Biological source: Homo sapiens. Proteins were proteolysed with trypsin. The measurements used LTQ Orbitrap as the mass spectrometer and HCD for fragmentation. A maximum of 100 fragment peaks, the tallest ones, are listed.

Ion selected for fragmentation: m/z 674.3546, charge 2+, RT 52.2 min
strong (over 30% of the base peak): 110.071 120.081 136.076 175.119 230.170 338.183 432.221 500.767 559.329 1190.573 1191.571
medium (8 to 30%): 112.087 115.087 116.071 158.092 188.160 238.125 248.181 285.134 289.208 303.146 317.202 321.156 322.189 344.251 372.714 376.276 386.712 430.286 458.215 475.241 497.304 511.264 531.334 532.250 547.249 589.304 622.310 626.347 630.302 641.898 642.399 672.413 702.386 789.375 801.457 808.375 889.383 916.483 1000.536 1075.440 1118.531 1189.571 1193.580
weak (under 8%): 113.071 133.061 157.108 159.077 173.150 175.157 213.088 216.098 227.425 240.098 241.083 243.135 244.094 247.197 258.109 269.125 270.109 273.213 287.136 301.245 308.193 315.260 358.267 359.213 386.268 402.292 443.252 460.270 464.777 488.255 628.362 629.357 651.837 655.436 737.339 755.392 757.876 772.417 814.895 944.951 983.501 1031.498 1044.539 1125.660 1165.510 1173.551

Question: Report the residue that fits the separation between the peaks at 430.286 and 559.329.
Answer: The residue mass of glutamate (E) is 129.043, which matches the gap of 129.043.

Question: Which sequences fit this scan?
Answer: (tmt)-SLELEDQER - secure, 99%

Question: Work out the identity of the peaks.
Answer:
112.087,imm. R-NH3
157.108,y1-H2O
158.092,y1-NH3
175.119,y1
230.170,tag ion
287.136,y2-NH3
289.208,a1
317.202,b1
402.292,a2
430.286,b2
432.221,y3
531.334,a3
547.249,y4
559.329,b3
672.413,b4
789.375,y6
801.457,b5
916.483,b6
1031.498,y8
1044.539,b7

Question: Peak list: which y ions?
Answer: y1, y3, y4, y6 and y8.

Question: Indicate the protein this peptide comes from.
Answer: Nuclear pore glycoprotein p62 (NUP62, P37198), residues 341 to 349.